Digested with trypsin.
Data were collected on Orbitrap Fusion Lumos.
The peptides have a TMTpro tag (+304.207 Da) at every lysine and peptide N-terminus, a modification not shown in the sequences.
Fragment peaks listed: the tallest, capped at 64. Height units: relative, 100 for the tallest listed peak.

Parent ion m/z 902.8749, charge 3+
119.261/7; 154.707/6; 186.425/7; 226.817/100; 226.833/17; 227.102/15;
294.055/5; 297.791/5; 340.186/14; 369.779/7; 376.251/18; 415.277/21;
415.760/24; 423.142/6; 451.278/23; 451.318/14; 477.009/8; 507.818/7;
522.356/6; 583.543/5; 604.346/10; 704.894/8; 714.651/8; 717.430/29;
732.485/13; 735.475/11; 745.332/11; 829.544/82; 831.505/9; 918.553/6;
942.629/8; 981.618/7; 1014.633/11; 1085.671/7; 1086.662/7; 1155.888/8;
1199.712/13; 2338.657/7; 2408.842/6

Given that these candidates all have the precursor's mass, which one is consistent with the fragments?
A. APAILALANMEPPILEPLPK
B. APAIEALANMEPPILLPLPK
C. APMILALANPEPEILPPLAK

C, namely APMILALANPEPEILPPLAK.

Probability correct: 0.99
Identified fragments:
mz,ion
451.32,y1
522.36,y2
732.49,y4
829.54,y5
415.28,y5++
942.63,y6
376.25,b1
604.35,b3
717.43,b4
1014.63,b7
1085.67,b8
1199.71,b9
227.10,internal PE
340.19,internal PEI